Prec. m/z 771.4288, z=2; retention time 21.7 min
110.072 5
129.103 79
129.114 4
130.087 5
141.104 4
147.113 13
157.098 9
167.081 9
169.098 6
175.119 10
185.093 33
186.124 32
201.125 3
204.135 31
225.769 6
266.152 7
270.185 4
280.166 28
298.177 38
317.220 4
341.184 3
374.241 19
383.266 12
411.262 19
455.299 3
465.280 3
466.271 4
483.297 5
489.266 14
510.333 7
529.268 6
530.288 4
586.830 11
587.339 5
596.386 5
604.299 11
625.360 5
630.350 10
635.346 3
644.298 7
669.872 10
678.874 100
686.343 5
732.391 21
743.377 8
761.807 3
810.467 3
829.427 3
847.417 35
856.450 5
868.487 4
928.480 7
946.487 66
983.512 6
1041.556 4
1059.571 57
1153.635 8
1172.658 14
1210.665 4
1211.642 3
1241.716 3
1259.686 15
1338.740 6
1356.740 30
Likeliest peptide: GKPSIIVDKDDGLGK
Conf.: very strong, 99%
Chemical formula: C67H116N18O23; Share of listed intensity explained: 86%; Observed mass: 1540.843 Da; Order not fixed by the main ion series: G1-K2
Ion assignments:
678.874: y13^2+
129.103: y1-18
946.487: y9
1059.571: y10
298.177: PSI internal
847.417: y8
185.093: PS internal
186.124: b2
204.135: y2
1356.740: y13
280.166: PSI-18 internal
732.391: y7
411.262: PSII internal
374.241: y4
1259.686: y12
489.266: y5
1172.658: y11
147.113: y1
586.830: y11^2+
604.299: y6
630.350: y12^2+
669.872: b13^2+
157.098: PS-28 internal
167.081: PS-18 internal
928.480: y9-18
266.152: b3-17
510.333: PSIIV internal
169.098: b2-17
1338.740: b13
625.360: PSIIVD internal
483.297: b5
130.087: y1-17
1041.556: y10-18
466.271: b5-17
530.288: y10^2+
317.220: y3
455.299: a5
810.467: b8
465.280: b5-18
201.125: SI internal

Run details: The digesting enzyme was trypsin. Ions fragmented via HCD.